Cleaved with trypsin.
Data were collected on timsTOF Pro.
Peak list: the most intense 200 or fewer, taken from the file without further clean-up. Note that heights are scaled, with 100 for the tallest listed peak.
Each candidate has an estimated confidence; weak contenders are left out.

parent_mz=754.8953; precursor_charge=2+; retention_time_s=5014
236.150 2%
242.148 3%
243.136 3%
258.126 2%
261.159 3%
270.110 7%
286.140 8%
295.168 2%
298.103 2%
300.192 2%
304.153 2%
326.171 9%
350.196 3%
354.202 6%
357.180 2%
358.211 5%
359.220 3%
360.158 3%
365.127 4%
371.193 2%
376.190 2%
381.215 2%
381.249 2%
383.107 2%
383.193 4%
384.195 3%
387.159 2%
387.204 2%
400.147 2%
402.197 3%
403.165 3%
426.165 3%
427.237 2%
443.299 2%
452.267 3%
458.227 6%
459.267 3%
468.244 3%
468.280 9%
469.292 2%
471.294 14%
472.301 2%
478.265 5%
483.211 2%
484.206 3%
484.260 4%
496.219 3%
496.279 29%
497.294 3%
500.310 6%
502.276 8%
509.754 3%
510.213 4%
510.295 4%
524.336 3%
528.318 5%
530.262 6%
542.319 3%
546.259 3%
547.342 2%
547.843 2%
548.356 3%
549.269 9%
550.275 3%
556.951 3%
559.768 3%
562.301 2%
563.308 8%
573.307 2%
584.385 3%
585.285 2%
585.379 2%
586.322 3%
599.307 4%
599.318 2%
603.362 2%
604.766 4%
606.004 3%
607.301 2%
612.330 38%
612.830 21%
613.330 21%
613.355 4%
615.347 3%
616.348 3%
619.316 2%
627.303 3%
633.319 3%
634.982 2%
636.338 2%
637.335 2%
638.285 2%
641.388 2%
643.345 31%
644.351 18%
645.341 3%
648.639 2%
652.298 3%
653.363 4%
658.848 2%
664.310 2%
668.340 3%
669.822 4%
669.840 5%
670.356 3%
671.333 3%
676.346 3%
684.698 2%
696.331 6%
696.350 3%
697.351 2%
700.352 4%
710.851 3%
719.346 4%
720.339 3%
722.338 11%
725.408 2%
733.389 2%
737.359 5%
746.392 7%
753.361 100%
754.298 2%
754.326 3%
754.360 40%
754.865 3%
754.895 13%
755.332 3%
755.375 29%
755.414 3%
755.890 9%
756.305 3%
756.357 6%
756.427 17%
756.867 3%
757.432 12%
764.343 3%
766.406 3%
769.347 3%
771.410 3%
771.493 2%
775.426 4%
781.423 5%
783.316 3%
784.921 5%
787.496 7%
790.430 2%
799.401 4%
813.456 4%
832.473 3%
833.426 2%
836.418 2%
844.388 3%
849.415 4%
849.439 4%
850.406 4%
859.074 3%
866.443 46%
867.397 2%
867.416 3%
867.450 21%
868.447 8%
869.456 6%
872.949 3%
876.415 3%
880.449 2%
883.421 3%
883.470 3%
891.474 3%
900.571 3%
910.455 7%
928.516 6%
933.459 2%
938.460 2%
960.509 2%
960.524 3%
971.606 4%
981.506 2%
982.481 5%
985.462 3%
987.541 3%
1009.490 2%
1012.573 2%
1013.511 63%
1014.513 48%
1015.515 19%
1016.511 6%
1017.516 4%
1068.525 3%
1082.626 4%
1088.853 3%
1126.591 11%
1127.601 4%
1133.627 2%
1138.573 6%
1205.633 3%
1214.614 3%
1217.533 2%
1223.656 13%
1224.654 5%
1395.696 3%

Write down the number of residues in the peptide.
13 residues.

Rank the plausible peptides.
LGDPIFIGFC(cam)IEK
Match confidence: very strong

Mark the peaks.
y4 = 549.27, y5 +F = 696.33, y7 +IG = 866.44, y8 +F = 1013.51, y9 +I = 1126.59, y10 +P = 1223.66, y10++ = 612.33, y11++ +D = 669.84, y12 +G = 1395.70, b3 +LGD = 286.14, b4 +P = 383.19, b5 +I = 496.28, b6 +F = 643.35, b8 +IG = 813.46, b9 +F = 960.52, y7-NH3 = 849.42, y10-H2O = 1205.63, b5-H2O = 478.27, a5 = 468.28, a6 = 615.35, precursor-NH3++ = 746.39, precursor++ = 754.90, int. IE = 243.14, int. IF = 261.16, int. GDP = 270.11, int. DPI = 326.17, int. PIF = 358.21, int. GFC(cam) = 365.13, int. C(cam)IE = 403.17, int. PIFI = 471.29, int. PIFIG = 528.32, int. PIFI 13C = 472.30, y4 13C = 550.28, y10++ 13C = 612.83, y10++ 13C2 = 613.33, b6 13C = 644.35, y7 13C = 867.45, y7 13C2 = 868.45, y7 13C3 = 869.46, y8 13C = 1014.51, y8 13C2 = 1015.52, y8 13C3 = 1016.51, y9 13C = 1127.60, y10 13C = 1224.65

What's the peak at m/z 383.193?
Peak m/z 383.193 -> b4: the first 4 residues (LGDP), charge 1+.